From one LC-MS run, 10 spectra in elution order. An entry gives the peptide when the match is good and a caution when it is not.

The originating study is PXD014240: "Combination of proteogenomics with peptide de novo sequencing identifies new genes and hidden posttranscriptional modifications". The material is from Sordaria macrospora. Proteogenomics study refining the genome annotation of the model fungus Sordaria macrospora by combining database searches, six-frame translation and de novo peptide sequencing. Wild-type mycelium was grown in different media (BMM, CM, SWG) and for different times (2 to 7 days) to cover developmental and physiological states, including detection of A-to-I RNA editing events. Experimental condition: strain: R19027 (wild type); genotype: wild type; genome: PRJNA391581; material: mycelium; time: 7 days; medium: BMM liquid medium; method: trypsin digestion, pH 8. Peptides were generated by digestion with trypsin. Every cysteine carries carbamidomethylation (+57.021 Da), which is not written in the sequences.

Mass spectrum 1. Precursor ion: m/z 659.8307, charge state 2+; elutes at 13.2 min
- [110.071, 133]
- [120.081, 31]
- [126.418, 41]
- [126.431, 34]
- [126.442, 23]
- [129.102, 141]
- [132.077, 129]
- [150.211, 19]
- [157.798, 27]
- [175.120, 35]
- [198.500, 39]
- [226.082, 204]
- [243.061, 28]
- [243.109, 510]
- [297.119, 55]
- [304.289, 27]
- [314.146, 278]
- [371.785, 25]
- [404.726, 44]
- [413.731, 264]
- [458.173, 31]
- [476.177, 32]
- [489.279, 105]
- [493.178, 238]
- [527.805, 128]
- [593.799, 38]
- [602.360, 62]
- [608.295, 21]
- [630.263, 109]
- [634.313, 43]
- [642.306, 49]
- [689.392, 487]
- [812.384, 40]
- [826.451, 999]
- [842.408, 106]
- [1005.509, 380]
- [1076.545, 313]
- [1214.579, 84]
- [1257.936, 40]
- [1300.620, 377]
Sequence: no confident match

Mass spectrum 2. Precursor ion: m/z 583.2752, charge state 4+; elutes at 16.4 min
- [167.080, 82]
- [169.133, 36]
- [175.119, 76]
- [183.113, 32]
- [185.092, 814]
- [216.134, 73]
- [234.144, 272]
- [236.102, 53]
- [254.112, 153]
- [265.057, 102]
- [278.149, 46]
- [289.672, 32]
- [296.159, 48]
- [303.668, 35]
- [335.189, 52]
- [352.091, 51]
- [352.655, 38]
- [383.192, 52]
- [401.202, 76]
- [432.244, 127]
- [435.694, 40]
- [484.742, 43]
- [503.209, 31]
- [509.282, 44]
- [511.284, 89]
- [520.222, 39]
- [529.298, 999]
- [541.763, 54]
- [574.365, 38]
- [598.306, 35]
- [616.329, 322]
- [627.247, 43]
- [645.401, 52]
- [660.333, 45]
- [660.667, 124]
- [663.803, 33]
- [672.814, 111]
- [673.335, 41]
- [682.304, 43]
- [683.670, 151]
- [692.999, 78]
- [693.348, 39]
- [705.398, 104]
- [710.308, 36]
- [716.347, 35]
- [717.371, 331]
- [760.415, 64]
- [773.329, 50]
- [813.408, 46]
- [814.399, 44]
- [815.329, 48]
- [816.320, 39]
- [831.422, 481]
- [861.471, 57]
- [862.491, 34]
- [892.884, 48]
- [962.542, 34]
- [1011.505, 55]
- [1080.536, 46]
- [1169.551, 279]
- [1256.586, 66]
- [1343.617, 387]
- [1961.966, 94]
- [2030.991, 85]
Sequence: SPS[+79.9663]PVRSPVSSSGGHNTSPPTSK - 0.55; or S[+79.9663]PSPVRSPVSSSGGHNTSPPTSK - 0.40
Protein match: Uncharacterized protein (SMACR_04373, A0A8S8ZHL8)
Explained peaks, taking the likeliest candidate: 167.08: b2-H2O; 185.09: b2; 216.13: y2-H2O; 234.14: y2; 254.11: b3-H3PO4; 265.06: int PS[+79.9663]; 278.15: int PPT-H2O; 296.16: int PPT; 303.67: b6-H3PO4++; 335.19: y3; 352.09: b3; 352.66: b6++; 383.19: int TSPP; 432.24: y4; 435.69: b8-H2O++; 484.74: y9++; 511.28: y5-H2O; 529.30: y5; 541.76: y11++; 616.33: y6; 660.33: y20+++; 663.80: y14-NH3++; 717.37: y7; 773.33: b7-H2O; 813.41: y8-H2O; 814.40: y8-NH3; 831.42: y8; 892.88: b18-NH3++; 1169.55: y12; 1256.59: y13; 1343.62: y14; 1961.97: y20-NH3

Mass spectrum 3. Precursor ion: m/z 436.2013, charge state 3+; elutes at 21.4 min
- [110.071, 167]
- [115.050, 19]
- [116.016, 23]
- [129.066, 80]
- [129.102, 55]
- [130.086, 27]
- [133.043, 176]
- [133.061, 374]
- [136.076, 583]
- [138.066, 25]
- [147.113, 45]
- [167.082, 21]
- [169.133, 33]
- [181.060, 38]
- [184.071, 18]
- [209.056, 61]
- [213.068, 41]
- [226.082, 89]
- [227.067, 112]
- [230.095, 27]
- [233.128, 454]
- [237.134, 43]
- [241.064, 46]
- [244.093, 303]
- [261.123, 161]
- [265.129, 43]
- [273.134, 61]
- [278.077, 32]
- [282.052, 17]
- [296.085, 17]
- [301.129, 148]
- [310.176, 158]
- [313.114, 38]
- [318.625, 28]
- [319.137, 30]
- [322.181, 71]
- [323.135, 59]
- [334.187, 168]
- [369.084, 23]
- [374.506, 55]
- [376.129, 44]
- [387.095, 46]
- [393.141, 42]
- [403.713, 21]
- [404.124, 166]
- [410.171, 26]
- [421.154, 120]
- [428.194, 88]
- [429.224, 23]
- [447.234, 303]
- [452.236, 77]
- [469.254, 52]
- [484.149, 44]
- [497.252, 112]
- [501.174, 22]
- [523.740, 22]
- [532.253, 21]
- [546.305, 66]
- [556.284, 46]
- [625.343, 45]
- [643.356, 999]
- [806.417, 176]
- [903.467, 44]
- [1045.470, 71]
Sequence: DQCPYPVHYK - 0.99
Theoretical neutral mass: 1305.5812 Da
Precursor mass error: +0.7 ppm
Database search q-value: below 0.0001
Protein match: AA1-like domain-containing protein (SMACR_04579, A0A8S9A4B2)
Explained peaks: 110.07: imm(H); 129.10: y1-H2O; 130.09: y1-NH3; 133.04: imm(C(cam)); 136.08: imm(Y); 147.11: y1; 226.08: b2-H2O; 227.07: b2-NH3; 233.13: int PY-CO; 237.13: int VH; 244.09: b2; 261.12: int PY; 273.13: int HY-CO; 301.13: int HY; 310.18: y2; 322.18: y5++; 334.19: int PVH; 376.13: a3; 387.10: b3-NH3; 403.71: y6++; 404.12: b3; 421.15: int CPY; 429.22: y3-H2O; 447.23: y3; 452.24: y7++; 484.15: b4-NH3; 497.25: int YPVH; 501.17: b4; 523.74: y8-NH3++; 532.25: y8++; 546.31: y4; 643.36: y5; 806.42: y6; 903.47: y7

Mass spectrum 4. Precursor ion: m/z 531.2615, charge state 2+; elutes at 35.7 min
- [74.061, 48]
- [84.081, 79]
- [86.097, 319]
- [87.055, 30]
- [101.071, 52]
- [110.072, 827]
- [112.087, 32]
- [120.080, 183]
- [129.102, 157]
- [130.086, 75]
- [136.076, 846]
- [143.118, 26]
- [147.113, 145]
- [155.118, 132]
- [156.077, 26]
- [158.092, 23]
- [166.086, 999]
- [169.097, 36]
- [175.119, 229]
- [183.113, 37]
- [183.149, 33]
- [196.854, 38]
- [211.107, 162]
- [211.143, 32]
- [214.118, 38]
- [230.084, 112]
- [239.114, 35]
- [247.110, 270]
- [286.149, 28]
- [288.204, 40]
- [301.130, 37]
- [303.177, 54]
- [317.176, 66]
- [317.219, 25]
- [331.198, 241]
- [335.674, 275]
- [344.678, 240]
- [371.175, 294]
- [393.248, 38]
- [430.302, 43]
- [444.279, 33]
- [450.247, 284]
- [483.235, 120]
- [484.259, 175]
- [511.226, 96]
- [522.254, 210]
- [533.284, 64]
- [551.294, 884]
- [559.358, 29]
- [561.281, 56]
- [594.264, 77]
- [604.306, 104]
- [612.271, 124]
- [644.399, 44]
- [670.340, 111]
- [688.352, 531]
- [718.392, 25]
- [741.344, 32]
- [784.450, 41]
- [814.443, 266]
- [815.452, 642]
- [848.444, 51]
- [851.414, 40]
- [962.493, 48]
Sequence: LN[-17.0265]YHTFQR - 0.60; or another sequence or form - 0.40
Explained peaks: 74.06: imm(T); 86.10: imm(L/I); 101.07: imm(Q); 110.07: imm(H); 112.09: imm(R-NH3); 120.08: imm(F); 136.08: imm(Y); 158.09: y1-NH3; 175.12: y1; 183.11: a2; 211.11: b2; 239.11: int HT; 247.11: b4-H2O++; 286.15: y2-NH3; 301.13: int YH; 303.18: y2; 335.67: y5-H2O++; 344.68: y5++; 371.18: b6-H2O++; 450.25: y3; 483.24: a4; 511.23: b4; 522.25: prec-H2O++; 533.28: y4-H2O; 551.29: y4; 594.26: b5-H2O; 612.27: b5; 670.34: y5-H2O; 688.35: y5; 741.34: b6-H2O; 851.41: y6

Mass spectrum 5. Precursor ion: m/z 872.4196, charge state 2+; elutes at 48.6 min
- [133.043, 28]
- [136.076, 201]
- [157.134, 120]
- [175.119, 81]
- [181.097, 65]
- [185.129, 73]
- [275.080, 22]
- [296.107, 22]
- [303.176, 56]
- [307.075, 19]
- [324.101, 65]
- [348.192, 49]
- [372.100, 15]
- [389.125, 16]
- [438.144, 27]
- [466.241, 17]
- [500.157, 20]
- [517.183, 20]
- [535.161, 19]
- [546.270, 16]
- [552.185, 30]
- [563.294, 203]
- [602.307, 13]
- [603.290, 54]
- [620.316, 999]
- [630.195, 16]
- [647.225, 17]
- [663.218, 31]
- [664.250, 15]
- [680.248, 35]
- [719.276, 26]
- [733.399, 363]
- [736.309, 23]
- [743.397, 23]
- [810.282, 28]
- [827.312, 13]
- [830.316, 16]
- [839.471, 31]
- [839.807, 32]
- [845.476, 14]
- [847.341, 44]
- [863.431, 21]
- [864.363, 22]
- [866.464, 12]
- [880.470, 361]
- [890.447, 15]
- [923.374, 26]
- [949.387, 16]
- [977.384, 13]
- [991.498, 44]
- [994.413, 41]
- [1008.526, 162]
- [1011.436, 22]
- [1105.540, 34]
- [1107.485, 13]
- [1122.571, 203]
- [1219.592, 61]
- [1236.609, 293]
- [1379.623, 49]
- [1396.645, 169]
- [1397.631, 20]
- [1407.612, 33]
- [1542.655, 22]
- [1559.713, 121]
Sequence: AIYCNNQFIGPYQR - 0.99
Theoretical neutral mass: 1742.8199 Da
Precursor mass error: +2.7 ppm
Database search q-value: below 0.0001
Protein match: Carboxypeptidase (SMACR_01911, A0A8S8ZX07)
Explained peaks: 133.04: imm(C(cam)); 136.08: imm(Y); 157.13: a2; 175.12: y1; 185.13: b2; 275.08: int CN; 296.11: int YC-CO; 303.18: y2; 324.10: int YC; 348.19: b3; 389.13: int CNN; 438.14: int YCN; 466.24: y3; 517.18: int CNNQ; 546.27: y4-NH3; 552.19: int YCNN; 563.29: y4; 603.29: y5-NH3; 620.32: y5; 719.28: b6-NH3; 733.40: y6; 736.31: b6; 847.34: b7-NH3; 864.36: b7; 880.47: y7; 991.50: y8-NH3; 994.41: b8-NH3; 1008.53: y8; 1011.44: b8; 1105.54: y9-NH3; 1107.49: b9-NH3; 1122.57: y9; 1219.59: y10-NH3; 1236.61: y10; 1379.62: y11-NH3; 1396.65: y11; 1559.71: y12

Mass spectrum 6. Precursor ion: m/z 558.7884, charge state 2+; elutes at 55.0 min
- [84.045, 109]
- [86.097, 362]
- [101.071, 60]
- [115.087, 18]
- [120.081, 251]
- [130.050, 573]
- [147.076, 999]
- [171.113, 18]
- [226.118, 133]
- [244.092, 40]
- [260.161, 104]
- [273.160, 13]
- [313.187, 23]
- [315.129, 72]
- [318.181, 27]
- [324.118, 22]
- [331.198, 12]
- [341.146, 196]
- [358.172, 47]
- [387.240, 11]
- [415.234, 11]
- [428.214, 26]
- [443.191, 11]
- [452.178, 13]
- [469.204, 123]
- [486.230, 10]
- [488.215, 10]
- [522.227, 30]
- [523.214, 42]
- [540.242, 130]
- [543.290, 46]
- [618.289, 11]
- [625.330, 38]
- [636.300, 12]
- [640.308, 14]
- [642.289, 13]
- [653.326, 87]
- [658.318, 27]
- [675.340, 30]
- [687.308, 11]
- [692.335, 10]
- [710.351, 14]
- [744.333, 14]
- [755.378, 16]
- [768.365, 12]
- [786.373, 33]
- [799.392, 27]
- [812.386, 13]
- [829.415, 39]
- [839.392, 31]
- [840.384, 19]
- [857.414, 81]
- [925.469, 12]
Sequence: LGFPQDQAIQ - 0.99
Theoretical neutral mass: 1115.5611 Da
Precursor mass error: +1.0 ppm
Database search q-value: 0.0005
Protein match: UV excision repair protein RAD23 (SMACR_02013, A0A8S8ZUM0)
Explained peaks: 84.05: imm(Q-NH3); 86.10: imm(L/I); 101.07: imm(Q); 120.08: imm(F); 130.05: y1-NH3; 147.08: y1; 171.11: b2; 226.12: int PQ; 244.09: int QD; 260.16: y2; 313.19: y3-H2O; 315.13: int DQA; 318.18: b3; 331.20: y3; 341.15: int PQD; 387.24: a4; 415.23: b4; 428.21: int DQAI; 443.19: int QDQA; 469.20: int PQDQ; 488.22: int FPQD; 540.24: int PQDQA; 543.29: b5; 640.31: b6-H2O; 653.33: int PQDQAI; 658.32: b6; 768.37: b7-H2O; 786.37: b7; 799.39: y7; 829.42: a8; 840.38: b8-NH3; 857.41: b8

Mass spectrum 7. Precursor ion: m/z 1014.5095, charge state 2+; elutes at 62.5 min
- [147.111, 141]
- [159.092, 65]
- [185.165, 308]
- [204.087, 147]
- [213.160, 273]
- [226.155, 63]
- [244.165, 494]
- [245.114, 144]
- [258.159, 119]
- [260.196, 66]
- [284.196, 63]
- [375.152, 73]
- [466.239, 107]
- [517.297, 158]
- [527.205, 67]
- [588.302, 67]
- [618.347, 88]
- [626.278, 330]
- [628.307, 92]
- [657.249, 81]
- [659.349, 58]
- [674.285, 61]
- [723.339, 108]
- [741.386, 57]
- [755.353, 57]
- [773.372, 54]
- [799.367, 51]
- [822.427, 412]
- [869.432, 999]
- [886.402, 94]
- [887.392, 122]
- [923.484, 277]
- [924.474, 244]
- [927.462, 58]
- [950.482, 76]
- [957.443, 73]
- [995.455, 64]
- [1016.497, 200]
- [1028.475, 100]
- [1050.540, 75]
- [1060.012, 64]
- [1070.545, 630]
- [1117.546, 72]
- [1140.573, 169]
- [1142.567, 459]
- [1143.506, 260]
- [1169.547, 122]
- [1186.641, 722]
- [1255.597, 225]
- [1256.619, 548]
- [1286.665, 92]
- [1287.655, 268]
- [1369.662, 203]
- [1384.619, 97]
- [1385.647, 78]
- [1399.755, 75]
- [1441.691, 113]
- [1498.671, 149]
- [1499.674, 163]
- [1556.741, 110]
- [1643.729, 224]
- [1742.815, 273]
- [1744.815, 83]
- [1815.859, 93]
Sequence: LVATSDANNAFTGFTGAEIK as its M+1 isotope - 0.40; or LVATSDANN[+0.9840]AFTGFTGAEIK - 0.35; or LVATSDAN[+0.9840]NAFTGFTGAEIK - 0.20
Protein match: NOXR protein (noxR, A0A8S8ZR13)
Explained peaks, taking the likeliest candidate: 147.11: y1; 185.17: a2; 213.16: b2; 260.20: y2; 284.20: b3; 375.15: int ATSD; 517.30: y5; 618.35: y6; 628.31: y12++; 755.35: b8-NH3; 822.43: y8; 923.48: y9; 1070.55: y10; 1369.66: y13

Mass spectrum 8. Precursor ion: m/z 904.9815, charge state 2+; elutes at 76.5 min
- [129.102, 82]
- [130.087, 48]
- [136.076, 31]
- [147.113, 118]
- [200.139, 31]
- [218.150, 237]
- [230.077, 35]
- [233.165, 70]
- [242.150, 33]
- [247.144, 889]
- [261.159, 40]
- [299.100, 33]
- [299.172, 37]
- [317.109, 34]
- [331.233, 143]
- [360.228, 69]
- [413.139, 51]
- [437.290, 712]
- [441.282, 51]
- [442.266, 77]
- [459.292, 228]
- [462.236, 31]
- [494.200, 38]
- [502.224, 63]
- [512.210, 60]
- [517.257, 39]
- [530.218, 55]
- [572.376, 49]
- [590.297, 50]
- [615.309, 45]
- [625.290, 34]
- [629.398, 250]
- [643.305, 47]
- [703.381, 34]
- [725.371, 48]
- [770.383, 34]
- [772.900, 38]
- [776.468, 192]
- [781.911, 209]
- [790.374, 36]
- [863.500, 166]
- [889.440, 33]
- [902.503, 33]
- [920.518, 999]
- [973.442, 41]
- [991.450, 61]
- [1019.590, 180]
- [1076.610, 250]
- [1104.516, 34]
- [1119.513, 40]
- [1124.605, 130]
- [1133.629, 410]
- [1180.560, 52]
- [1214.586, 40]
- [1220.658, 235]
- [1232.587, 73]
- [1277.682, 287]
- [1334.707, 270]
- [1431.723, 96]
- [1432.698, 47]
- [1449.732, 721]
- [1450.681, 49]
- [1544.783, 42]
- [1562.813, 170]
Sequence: VFLN[+0.9840]GGSGGVGSFGIQIAK - 0.99
Theoretical neutral mass: 1807.9468 Da
Precursor mass error: +0.9 ppm
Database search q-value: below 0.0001
Protein match: Enoyl reductase (ER) domain-containing protein (SMACR_05628, A0A8S8ZIR0)
Explained peaks: 129.10: y1-H2O; 130.09: y1-NH3; 147.11: y1; 200.14: y2-H2O; 218.15: y2; 230.08: int N[+0.9840]GG; 233.17: int FL-CO; 242.15: int IQ; 247.14: b2; 261.16: int FL; 299.17: int GIQ; 317.11: int N[+0.9840]GGS; 331.23: y3; 360.23: b3; 441.28: y4-H2O; 442.27: y4-NH3; 459.29: y4; 572.38: y5; 629.40: y6; 725.37: y16++; 772.90: y17-H2O++; 776.47: y7; 781.91: y17++; 790.37: b9; 863.50: y8; 889.44: b10; 902.50: y9-H2O; 920.52: y9; 1019.59: y10; 1076.61: y11; 1133.63: y12; 1180.56: b13; 1220.66: y13; 1277.68: y14; 1334.71: y15; 1431.72: y16-H2O; 1432.70: y16-NH3; 1449.73: y16; 1562.81: y17

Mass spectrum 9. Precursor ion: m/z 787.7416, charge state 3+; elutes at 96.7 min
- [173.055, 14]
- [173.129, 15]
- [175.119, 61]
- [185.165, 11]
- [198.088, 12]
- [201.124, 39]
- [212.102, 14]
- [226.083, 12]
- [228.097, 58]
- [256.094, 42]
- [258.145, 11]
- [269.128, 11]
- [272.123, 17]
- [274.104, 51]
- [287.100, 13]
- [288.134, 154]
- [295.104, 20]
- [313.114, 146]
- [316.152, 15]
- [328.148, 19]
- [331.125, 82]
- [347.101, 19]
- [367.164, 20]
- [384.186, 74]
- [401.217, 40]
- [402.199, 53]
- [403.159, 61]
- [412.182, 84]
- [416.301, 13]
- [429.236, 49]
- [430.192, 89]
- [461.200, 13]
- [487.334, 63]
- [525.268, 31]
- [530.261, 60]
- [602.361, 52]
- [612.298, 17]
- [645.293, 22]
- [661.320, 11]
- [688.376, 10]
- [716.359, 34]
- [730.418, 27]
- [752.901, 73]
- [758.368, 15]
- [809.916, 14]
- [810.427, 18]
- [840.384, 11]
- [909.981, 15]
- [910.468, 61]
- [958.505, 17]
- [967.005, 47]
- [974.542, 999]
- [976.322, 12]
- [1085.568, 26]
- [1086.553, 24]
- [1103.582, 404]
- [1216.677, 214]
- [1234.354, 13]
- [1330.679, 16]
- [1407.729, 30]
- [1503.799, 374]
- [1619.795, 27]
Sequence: DGTGVLSIDPW[+3.9949]LEPFQDALKR - 0.90
Theoretical neutral mass: 2360.2012 Da
Precursor mass error: +0.7 ppm
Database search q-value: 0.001
Protein match: 1,4-alpha-glucan-branching enzyme (SMACR_04163, A0A8S8ZS78)
Explained peaks: 173.06: b2; 173.13: int LS-CO; 175.12: y1; 201.12: int LS; 256.09: b3-H2O; 258.15: int TGV; 274.10: b3; 288.13: int PW[+3.9949]; 313.11: b4-H2O; 316.15: int SID; 331.13: b4; 401.22: int PW[+3.9949]L; 402.20: a5; 403.16: int DPW[+3.9949]; 412.18: b5-H2O; 416.30: y3; 429.24: int LSID; 430.19: b5; 487.33: y4; 525.27: b6-H2O; 530.26: int PW[+3.9949]LE; 602.36: y5; 612.30: b7-H2O; 730.42: y6; 809.92: y13++; 909.98: y15++; 974.54: y8; 1085.57: y9-H2O; 1086.55: y9-NH3; 1103.58: y9; 1216.68: y10; 1503.80: y12

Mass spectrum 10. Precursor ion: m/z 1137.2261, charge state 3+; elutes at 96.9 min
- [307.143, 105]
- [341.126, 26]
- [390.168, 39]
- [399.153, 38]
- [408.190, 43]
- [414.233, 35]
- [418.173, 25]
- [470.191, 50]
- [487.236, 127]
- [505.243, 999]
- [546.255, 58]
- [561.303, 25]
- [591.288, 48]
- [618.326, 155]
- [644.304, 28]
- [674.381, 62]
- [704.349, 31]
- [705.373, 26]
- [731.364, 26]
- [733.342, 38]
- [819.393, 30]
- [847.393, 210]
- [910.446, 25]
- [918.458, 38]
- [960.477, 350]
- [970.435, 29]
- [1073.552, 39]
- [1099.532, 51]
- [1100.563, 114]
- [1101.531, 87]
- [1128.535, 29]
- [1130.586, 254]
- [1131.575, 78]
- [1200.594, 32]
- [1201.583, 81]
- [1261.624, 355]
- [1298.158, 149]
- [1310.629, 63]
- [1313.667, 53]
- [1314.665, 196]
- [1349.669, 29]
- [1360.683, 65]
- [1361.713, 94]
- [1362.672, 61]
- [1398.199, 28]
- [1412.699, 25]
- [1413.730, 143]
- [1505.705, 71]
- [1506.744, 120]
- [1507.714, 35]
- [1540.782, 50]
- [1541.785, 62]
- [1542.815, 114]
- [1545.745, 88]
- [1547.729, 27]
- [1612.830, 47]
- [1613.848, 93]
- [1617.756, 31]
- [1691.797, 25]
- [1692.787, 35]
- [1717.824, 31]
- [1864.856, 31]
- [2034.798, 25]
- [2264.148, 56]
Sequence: GKEVFINGDPEYGVWTAGQVMGLINDIPTCK as its M+1 isotope - 0.98
Theoretical neutral mass: 3407.6530 Da
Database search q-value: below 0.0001
Protein match: 2-nitropropane dioxygenase (SMACR_03439, A0A8S8ZP41)
Explained peaks: 307.14: y2; 390.17: int PEY; 399.15: int GDPE; 408.19: y3; 414.23: b4; 487.24: y4-H2O; 505.24: y4; 546.26: int PEYGV; 561.30: b5; 618.33: y5; 674.38: b6; 733.34: y6; 847.39: y7; 960.48: b9; 1073.55: y9; 1130.59: y10; 1261.62: y11; 1360.68: y12; 1505.71: b14; 1547.73: y28++; 1691.80: b15; 1692.79: b15 iso1